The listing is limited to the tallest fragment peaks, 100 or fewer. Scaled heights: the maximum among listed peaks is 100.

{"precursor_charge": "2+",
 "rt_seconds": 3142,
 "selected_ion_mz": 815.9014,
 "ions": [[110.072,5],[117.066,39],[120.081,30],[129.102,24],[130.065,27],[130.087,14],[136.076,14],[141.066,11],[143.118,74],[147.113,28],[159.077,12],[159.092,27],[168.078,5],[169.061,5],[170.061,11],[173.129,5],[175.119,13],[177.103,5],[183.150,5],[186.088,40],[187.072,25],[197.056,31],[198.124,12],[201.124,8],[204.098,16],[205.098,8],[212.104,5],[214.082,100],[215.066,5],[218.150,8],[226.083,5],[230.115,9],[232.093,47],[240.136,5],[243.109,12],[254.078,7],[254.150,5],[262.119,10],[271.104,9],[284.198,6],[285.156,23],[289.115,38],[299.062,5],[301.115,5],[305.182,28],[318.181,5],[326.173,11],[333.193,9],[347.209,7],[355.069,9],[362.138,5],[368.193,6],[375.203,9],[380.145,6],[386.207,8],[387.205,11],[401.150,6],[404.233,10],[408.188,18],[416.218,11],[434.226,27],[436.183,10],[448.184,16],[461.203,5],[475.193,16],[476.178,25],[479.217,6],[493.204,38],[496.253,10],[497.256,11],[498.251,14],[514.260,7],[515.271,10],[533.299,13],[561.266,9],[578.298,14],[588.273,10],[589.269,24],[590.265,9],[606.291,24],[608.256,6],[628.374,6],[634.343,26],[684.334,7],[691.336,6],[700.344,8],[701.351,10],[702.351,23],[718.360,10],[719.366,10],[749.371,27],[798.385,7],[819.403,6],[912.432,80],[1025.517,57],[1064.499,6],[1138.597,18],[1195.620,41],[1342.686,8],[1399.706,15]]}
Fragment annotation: 147.113 = y1 +K, 218.150 = y2 +A, 305.182 = y3 +S, 434.226 = y4 +E, 533.299 = y5 +V, 634.343 = y6 +T, 749.371 = y7 +D, 912.432 = y8 +Y, 1025.517 = y9 +I, 1138.597 = y10 +L, 1195.620 = y11 +G, 1342.686 = y12 +F, 1399.706 = y13 +G, 232.093 = b2 +[Carbamidomethyl]-SS, 289.115 = b3 +G, 436.183 = b4 +F, 493.204 = b5 +G, 606.291 = b6 +L, 719.366 = b7 +I, 129.102 = y1-H2O, 130.087 = y1-NH3, 201.124 = y2-NH3, 416.218 = y4-H2O, 214.082 = b2-H2O, 271.104 = b3-H2O, 475.193 = b5-H2O, 588.273 = b6-H2O, 117.066 = a1, 204.098 = a2, 408.188 = a4, 578.298 = a6, 141.066 = internal-SA-H2O, 159.077 = internal-SA, 177.103 = internal-GF-CO, 205.098 = internal-GF, 262.119 = internal-GFG, 284.198 = internal-GLI, 318.181 = internal-FGL, 362.138 = internal-YDT-H2O, 375.203 = internal-GFGL, 380.145 = internal-YDT, 479.217 = internal-YDTV, 120.081 = immonium F, 136.076 = immonium Y
Best hit: [Carbamidomethyl]-SSGFGLIYDTVESAK
Posterior probability: 55%
Runners-up: something unlisted (confidence 45%)

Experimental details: Sample origin: Arabidopsis thaliana. Proteomics screen to find RNA G-quadruplex (rG4) binding proteins in Arabidopsis thaliana. Biotinylated rG4 bait or single-stranded RNA (for comparison) was used to pull down proteins from seedling lysate, with two biological repeats per bait. Sample details: material: 7-day-old seedling lysate. Protein cleavage by trypsin. MS instrument: Q Exactive HF-X.